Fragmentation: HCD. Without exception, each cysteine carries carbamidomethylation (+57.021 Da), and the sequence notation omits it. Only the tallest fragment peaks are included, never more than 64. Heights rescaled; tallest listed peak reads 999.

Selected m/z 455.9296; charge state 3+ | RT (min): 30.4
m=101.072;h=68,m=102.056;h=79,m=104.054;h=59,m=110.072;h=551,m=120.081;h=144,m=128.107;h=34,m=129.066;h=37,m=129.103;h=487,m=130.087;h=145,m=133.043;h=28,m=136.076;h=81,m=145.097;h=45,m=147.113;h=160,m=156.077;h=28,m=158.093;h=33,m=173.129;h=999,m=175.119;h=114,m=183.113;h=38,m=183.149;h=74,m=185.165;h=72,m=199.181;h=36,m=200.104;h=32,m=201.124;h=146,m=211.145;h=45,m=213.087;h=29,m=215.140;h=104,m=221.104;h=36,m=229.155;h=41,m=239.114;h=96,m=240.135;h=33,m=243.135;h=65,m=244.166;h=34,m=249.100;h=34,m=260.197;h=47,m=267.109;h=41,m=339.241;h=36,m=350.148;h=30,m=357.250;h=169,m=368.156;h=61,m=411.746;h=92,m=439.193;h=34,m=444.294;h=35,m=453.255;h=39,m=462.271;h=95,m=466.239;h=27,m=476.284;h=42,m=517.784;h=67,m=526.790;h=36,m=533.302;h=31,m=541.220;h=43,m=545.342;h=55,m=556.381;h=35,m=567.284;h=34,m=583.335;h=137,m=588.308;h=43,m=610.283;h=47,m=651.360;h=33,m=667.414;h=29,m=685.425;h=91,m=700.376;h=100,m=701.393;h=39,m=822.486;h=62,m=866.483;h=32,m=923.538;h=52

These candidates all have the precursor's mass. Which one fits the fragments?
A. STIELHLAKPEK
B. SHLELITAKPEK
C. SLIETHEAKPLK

Best fit: C
A count of matched b and y ions gives 4 for A, 1 for B and 12 for C.

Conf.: very high, 99%
Matched peaks: 147.11 = y1+, 260.20 = y2+, 357.25 = y3+, 556.38 = y5+, 685.43 = y6+, 822.49 = y7+, 411.75 = y7++, 923.54 = y8+, 462.27 = y8++, 526.79 = y9++, 583.34 = y10++, 201.12 = b2+, 129.10 = y1-H2O+, 130.09 = y1-NH3+, 339.24 = y3-H2O+, 667.41 = y6-H2O+, 517.78 = y9-H2O++, 183.11 = b2-H2O+, 173.13 = a2+, 183.15 = internal PL-CO, 211.15 = internal PL, 215.14 = internal IE-CO, 221.10 = internal TH-H2O, 239.11 = internal TH, 243.14 = internal IE, 249.10 = internal HE-H2O, 267.11 = internal HE, 350.15 = internal ETH-H2O, 368.16 = internal ETH, 439.19 = internal THEA, 466.24 = internal HEAK, 102.06 = immonium E, 110.07 = immonium H